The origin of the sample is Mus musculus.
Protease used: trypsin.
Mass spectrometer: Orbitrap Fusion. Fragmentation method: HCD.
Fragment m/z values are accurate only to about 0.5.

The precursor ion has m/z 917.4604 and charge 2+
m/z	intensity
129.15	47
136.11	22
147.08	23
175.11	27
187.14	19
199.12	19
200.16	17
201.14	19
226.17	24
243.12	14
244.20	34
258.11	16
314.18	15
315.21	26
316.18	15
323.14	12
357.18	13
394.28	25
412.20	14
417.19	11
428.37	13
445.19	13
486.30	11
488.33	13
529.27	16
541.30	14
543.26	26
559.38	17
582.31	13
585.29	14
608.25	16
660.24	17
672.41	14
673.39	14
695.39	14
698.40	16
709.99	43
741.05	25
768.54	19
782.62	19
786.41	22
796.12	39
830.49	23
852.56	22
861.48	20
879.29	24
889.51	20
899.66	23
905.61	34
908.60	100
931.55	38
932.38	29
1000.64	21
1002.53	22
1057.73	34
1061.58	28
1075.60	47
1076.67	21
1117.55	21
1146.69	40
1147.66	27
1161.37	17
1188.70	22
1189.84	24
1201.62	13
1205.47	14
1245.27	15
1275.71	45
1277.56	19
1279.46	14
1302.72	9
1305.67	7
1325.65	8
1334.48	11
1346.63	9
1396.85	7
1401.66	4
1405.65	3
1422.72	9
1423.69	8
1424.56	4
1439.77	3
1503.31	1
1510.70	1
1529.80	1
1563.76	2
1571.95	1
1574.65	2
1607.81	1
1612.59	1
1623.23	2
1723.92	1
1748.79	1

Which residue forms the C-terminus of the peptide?
Lysine, symbol K.

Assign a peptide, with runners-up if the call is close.
EGGPAFEAGLCTGDRIIK
Confidence in the match: secure

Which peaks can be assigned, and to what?
908.60 p-H2O^2, 129.15 y1-H2O, 1075.60 y10, 1275.71 y12, 1146.69 y11, 796.12 y15^2, 905.61 y8, 244.20 b3, 1147.66 y11 iso1, 394.28 b5-H2O, 226.17 b3-H2O, 147.08 y1, 1076.67 y10 iso1, 1000.64 y9-H2O, 187.14 b2, 1277.56 a14, 559.38 b6, 243.12 y2-NH3, 412.20 b5, 541.30 b6-H2O, 323.14 b4-H2O, 1422.72 y13, 1423.69 y13 iso1, 1305.67 b14, 1405.65 y13-NH3

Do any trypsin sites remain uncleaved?
Total missed: 1 (after R15).

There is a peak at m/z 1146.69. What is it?
m/z 1146.69 is y11: the last 11 residues (AGLCTGDRIIK), charge 1+.

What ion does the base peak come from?
The identity of the m/z 908.60 peak is p-H2O^2: the whole peptide after loss of water.